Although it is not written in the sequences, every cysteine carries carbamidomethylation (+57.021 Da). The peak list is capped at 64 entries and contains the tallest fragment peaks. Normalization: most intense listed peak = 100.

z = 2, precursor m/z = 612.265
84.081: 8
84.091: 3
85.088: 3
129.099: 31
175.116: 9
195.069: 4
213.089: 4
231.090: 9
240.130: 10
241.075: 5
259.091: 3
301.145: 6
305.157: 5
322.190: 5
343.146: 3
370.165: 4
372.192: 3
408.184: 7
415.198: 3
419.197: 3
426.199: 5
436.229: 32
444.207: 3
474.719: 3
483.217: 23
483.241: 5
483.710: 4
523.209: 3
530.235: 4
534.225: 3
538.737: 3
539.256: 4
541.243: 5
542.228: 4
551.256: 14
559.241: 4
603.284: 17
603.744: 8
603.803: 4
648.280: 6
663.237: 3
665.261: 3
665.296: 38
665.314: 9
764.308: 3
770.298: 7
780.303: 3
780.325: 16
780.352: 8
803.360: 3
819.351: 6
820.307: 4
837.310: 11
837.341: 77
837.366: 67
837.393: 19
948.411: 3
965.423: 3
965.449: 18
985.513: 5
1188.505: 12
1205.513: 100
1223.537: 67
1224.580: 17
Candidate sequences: {"EEKGDNDNFR": "99%"}
Calculated mass: 1222.5214 Da; Share of listed intensity explained: 40%; Backbone bonds with an ion: 8 of 9; Species: Helicobacter pylori; Neutral mass: 1222.515 Da
Explained peaks: immonium K-NH3 (84.081), y1 (175.116), b2 (259.091), y2-NH3 (305.157), y2 (322.190), b3-NH3 (370.165), y3-NH3 (419.197), b4-H2O (426.199), y3 (436.229), b4 (444.207), y8-NH3++ (474.719), y8++ (483.217), y4-NH3 (534.225), y9-H2O++ (538.737), y4 (551.256), b5 (559.241), prec-NH3++ (603.744), y5-NH3 (648.280), y5 (665.296), b7-H2O (770.298), y6 (780.325), y7-H2O (819.351), y7-NH3 (820.307), y7 (837.341), y8-NH3 (948.411), y8 (965.449)

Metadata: The protein sample was treated with trypsin for digestion.